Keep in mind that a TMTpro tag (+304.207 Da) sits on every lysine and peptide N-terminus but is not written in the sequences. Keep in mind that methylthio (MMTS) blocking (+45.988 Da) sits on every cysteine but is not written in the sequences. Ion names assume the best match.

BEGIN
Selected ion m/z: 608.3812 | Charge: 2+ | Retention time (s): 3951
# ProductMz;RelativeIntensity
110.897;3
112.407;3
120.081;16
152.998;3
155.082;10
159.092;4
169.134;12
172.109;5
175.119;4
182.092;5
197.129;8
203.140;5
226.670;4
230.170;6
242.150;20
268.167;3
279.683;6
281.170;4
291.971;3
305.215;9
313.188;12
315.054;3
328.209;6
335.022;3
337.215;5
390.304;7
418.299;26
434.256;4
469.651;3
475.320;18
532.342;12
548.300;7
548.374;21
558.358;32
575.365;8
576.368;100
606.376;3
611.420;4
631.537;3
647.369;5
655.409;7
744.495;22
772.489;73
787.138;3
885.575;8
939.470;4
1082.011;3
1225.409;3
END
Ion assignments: 203.140 y(2), 418.299 b(1), 475.320 b(2), 576.368 b(3), 772.489 b(5), 885.575 b(6), 313.188 y(3)-H2O, 558.358 b(3)-H2O, 655.409 b(4)-H2O, 390.304 a(1), 548.374 a(3), 744.495 a(5), 169.134 int PV-CO, 197.129 int PV, 242.150 int LQ, 305.215 whole tag
Top hit: LGTPVLQAL - 0.99
Elemental formula: C50[13C]7H99N11[15N]2O15 | Theoretical neutral mass: 1214.7559 Da | Share of listed intensity explained: 71% | Bonds covered: 6 of 8 | Protein: Phosphoenolpyruvate carboxykinase [GTP], mitochondrial (PCK2, Q16822) | Location: 194-202 | Measured neutral mass: 1214.748 Da | Order taken from the database: P4-V5, A8-L9

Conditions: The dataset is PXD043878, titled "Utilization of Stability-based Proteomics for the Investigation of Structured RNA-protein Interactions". The sample was prepared from Homo sapiens. The sample: strain: LNCaP; material: nuclear lysate. Digestion was done with trypsin. Data were collected with HCD fragmentation on Orbitrap Exploris 480.